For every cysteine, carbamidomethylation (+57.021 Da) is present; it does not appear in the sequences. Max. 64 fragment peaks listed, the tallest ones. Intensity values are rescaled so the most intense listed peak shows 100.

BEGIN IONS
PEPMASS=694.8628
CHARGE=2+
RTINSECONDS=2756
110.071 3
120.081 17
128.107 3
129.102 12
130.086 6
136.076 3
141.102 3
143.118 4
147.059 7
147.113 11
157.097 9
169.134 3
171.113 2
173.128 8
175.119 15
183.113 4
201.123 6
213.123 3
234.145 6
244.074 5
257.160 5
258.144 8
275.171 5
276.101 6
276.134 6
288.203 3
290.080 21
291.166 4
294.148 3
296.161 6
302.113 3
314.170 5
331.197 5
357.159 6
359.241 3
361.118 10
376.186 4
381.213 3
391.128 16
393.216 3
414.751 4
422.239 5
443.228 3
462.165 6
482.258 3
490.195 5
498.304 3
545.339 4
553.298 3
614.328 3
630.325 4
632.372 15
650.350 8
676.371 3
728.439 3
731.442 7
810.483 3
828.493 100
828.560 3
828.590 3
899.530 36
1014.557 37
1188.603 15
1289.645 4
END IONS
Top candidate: (carb)-VTMDAPVSSVALR
ID confidence: 0.99
Mods: carbamylation on the N-terminus
Explained intensity: 47%
Bonds covered: 9 of 12
Measured neutral mass: 1387.711 Da
Residues whose order the peaks leave open: V1-M3, S9-V10
Assignments:
175.119: y1
288.203: y2
359.241: y3
545.339: y5
632.372: y6
731.442: y7
828.493: y8
414.751: y8(2+)
899.530: y9
1014.557: y10
490.195: b4
810.483: y8-H2O
357.159: b3-H2O
143.118: internal VA-CO
171.113: internal VA
258.144: internal SVA

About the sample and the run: In terms of species, the sample is from Homo sapiens. Enzymatic digestion was performed using trypsin. Fragmented by HCD.